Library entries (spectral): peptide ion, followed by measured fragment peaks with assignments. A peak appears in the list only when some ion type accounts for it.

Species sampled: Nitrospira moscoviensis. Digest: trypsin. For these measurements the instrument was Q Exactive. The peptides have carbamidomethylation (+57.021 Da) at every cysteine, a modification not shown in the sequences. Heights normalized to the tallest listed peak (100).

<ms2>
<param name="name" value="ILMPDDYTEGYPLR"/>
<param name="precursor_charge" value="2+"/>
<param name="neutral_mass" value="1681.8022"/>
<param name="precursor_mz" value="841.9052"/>
<peak_mz>175.118 199.179 227.174 318.144 328.112 368.229 385.254 491.175 605.335 663.306 734.379 835.427 998.489 1113.521 1228.543 1325.593</peak_mz>
<intensity>15 100 98 6 30 10 21 7 30 24 19 33 21 19 17 82</intensity>
<ion>"y1" "a2" "b2" "internal-GYP" "internal-PDD" "y3-NH3" "y3" "internal-PDDY" "y5" "y11^2" "y6" "y7" "y8" "y9" "y10" "y11"</ion>
</ms2>
P(correct): 99%

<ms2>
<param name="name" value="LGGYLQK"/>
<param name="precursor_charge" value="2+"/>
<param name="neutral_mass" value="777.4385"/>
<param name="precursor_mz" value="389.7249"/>
<peak_mz>84.045 84.081 86.097 101.071 129.102 130.086 136.075 143.118 147.112 171.113 257.159 258.144 275.170 278.113 608.336 665.359</peak_mz>
<intensity>3 5 100 5 11 4 9 4 5 3 4 5 6 10 4 8</intensity>
<ion>"imm Q-NH3" "imm K-NH3" "imm L/I" "imm Q" "y1-H2O" "y1-NH3" "imm Y" "a2" "y1" "b2" "y2-H2O" "y2-NH3" "y2" "internal-GGY" "y5" "y6"</ion>
</ms2>
P(correct): 90%

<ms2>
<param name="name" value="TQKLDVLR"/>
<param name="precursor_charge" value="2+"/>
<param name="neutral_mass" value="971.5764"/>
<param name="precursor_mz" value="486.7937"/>
<peak_mz>72.081 74.060 84.045 84.081 86.097 88.040 101.071 112.087 157.108 158.093 175.118 212.102 230.112 372.241 387.270 427.262 427.759 502.300 615.380 743.473</peak_mz>
<intensity>51 82 21 73 85 7 24 11 9 13 75 12 49 23 51 14 20 58 86 100</intensity>
<ion>"imm V" "a1" "imm Q-NH3" "imm K-NH3" "imm L/I" "imm D" "imm Q" "imm R-NH3" "y1-H2O" "y1-NH3" "y1" "b2-H2O" "b2" "y6^2" "y3" "y7-H2O^2" "y7-NH3^2" "y4" "y5" "y6"</ion>
</ms2>
P(correct): 99%